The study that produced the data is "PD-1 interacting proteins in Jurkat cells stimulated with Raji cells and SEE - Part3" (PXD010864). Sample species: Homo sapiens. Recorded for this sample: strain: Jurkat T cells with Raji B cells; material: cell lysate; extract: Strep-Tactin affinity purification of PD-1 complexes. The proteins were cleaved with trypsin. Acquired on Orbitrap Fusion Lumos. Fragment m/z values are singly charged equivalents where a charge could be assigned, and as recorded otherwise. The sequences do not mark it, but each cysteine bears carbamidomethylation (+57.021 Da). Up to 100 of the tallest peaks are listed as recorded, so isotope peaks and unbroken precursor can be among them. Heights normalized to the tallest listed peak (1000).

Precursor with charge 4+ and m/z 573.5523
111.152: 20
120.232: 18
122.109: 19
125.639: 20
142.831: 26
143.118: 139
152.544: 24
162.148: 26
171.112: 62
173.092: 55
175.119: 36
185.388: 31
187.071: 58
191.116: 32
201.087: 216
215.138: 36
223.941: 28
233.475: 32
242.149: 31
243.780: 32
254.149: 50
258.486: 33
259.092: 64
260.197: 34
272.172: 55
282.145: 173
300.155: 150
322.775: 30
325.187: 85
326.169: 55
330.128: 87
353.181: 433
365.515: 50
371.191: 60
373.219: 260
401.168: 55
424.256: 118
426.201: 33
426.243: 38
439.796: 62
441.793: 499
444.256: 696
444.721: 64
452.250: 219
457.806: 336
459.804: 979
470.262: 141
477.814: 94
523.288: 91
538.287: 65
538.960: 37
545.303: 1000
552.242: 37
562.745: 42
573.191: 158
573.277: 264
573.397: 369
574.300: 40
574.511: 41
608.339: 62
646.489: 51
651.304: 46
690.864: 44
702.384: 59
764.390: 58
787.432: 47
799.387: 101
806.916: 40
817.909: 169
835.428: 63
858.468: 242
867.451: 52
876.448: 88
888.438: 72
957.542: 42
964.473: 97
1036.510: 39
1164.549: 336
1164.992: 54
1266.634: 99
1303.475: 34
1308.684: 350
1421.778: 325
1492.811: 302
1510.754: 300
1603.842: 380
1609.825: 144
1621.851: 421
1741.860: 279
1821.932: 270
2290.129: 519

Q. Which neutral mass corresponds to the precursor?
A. 2290.180 Da, the result of (m/z minus 1.00728) times 4.

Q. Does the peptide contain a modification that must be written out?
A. No, none.

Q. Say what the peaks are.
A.
175.12 y1 +R
272.17 y2 +P
373.22 y3 +T
444.26 y4 +A
545.30 y5 +T
787.43 y7 +EL
858.47 y8 +A
957.54 y9 +V
1308.68 y12 +VDH
1421.78 y13 +L
1492.81 y14 +A
1621.85 y15 +E
1821.93 y17 +AE
702.38 y20 3+ +LAV
187.07 b2 +EG
300.16 b3 +L
371.19 b4 +A
470.26 b5 +V
799.39 b8 +AEE
426.24 y4-H2O
1603.84 y15-H2O
282.15 b3-H2O
353.18 b4-H2O
452.25 b5-H2O
523.29 b6-H2O
143.12 int GL-CO
171.11 int GL
173.09 int TA
201.09 int AE
215.14 int LT
242.15 int GLA
259.09 int EE
330.13 int AEE
401.17 int AEEA

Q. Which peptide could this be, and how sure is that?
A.
1) EGLAVAEEALVDHVAELTATPR (prob. 99%)

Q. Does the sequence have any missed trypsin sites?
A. No site was missed.

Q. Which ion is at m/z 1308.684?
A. m/z 1308.684 represents y12, namely the last 12 residues (VDHVAELTATPR), charge 1+.

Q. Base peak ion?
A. Peak m/z 545.303 -> y5: the last 5 residues (TATPR), charge 1+.